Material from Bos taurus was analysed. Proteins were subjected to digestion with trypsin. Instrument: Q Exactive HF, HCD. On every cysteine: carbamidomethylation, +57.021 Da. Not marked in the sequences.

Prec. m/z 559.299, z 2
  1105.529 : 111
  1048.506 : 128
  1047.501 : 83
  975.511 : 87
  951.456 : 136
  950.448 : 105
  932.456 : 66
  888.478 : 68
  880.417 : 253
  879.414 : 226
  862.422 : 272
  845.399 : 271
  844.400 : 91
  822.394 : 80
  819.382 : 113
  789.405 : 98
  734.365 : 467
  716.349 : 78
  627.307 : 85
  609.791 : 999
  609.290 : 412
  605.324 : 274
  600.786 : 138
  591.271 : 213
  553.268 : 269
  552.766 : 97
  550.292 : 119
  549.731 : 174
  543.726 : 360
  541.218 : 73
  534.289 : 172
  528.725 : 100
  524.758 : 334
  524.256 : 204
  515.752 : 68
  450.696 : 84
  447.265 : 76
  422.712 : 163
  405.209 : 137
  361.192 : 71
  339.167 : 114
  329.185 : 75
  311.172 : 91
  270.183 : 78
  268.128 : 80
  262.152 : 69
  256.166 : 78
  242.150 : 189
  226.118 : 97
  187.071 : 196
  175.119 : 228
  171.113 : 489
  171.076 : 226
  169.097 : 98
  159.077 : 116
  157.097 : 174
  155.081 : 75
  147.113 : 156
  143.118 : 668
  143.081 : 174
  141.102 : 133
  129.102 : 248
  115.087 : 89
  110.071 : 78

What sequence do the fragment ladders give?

From precursor m/z 559.299 and charge 2+, the neutral mass comes to 1116.583 Da.

From a start of water plus a proton (19.018), the y ions read from the C-terminal end:
y1 147.113: +128.095 = K
y 534.289: +387.176 = a gap, left open
y 605.324: +71.035 = A
y 734.365: +129.041 = E
y 862.422: +128.057 = Q
y 975.511: +113.089 = L/I
Delta (MH+ - last y): 142.08 = perhaps A + A

Reading from the N-terminal end, the b series starts at a proton (1.007):
b2 143.081: +142.074 = perhaps A + A
b3 256.166: +113.085 = L/I

So far the sequence reads [gap 142.074]LQEA[gap 387.176]K, with masses in place of the unread parts. L is written for L/I.

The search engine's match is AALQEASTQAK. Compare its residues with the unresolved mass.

- AA: calculated 142.074, observed 142.074
- STQA: calculated 387.175, observed 387.176
Total: 1116.578 Da calculated, 1116.583 Da from the precursor.

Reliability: secure, 99%
Peaks accounted for: a2 (115.09), y1-H2O (129.10), b2 (143.08), y1 (147.11), b3 (256.17), y3-NH3 (329.19), y8-H2O^2 (422.71), y5 (534.29), prec-H2O^2 (550.29), y6 (605.32), y7-H2O (716.35), y7 (734.37), y8-NH3 (845.40), y8 (862.42), y9 (975.51)